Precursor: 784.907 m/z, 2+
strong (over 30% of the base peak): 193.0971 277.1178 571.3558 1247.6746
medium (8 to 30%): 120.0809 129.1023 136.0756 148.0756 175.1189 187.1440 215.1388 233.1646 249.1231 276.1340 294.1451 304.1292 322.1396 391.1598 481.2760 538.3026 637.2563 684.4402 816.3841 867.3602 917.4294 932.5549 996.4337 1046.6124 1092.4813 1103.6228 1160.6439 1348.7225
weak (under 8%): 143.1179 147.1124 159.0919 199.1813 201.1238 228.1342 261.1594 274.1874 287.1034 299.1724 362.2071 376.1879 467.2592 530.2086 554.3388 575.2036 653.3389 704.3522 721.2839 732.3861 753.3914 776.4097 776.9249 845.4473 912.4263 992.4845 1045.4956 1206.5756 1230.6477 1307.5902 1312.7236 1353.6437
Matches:
1) [Carbamidomethyl]-YTSGGNFTIPTVVR: leaning, 80%
Precursor neutral mass: 1567.799 Da
Fragment assignments: 175.1189 y1; 274.1874 y2; 571.3558 y5; 684.4402 y6; 932.5549 y8; 1103.6228 y10; 1160.6439 y11; 1247.6746 y12; 1348.7225 y13; 322.1396 b2; 637.2563 b6; 1230.6477 y12-NH3; 304.1292 b2-H2O; 391.1598 b3-H2O; 867.3602 b8-H2O; 193.0971 a1; 294.1451 a2; 187.1440 TI-CO internal; 201.1238 TV internal; 215.1388 TI internal; 249.1231 FT internal; 362.2071 FTI internal; 120.0809 imm(F); 136.0756 imm(Y)

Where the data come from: Experimental condition: organism: Synechococcus; treatment: cyanophage infection. Digestion: trypsin. Spectra from Q Exactive, fragmentation method HCD.